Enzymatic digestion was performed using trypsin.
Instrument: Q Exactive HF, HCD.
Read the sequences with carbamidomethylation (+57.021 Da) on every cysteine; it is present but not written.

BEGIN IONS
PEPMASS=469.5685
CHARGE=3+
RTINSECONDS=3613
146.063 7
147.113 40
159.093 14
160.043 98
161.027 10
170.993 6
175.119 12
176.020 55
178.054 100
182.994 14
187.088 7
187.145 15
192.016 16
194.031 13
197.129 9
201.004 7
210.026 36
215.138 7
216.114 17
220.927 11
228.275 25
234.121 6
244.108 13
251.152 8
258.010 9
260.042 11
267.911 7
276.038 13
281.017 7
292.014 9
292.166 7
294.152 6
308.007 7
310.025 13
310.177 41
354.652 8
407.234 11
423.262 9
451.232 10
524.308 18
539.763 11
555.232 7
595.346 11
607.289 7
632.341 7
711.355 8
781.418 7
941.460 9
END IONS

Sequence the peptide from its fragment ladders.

The precursor sits at m/z 469.5685 with charge 3+, so the neutral mass is 1405.684 Da.

From a start of water plus a proton (19.018), the y ions read from the C-terminal end:
y1 147.113: +128.095 = K
y2 310.177: +163.064 = Y
y3 423.262: +113.085 = L/I
y4 524.308: +101.046 = T
y5 595.346: +71.038 = A
y6 781.418: +186.072 = W
y7 941.460: +160.042 = C(+57.02)
The whole peptide (MH+) lies 465.23 above the last y ion, matching an unread stretch

These steps get as far as [465.23 Da]CWATLYK, leaving the gaps open. Any L could be I.

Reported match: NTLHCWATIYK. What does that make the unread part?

NTLH accounts for the 465.23 gap (calc. 465.234).
The peptide's calculated mass is 1405.681 Da.

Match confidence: 99%
Marked peaks:
y1+ +K: 147.113
y2+ +Y: 310.177
y3+ +I: 423.262
y4+ +T: 524.308
y5+ +A: 595.346
y6+ +W: 781.418
y7+ +C: 941.460
y8++ +H: 539.763
y2-H2O+: 292.166
imm W: 159.093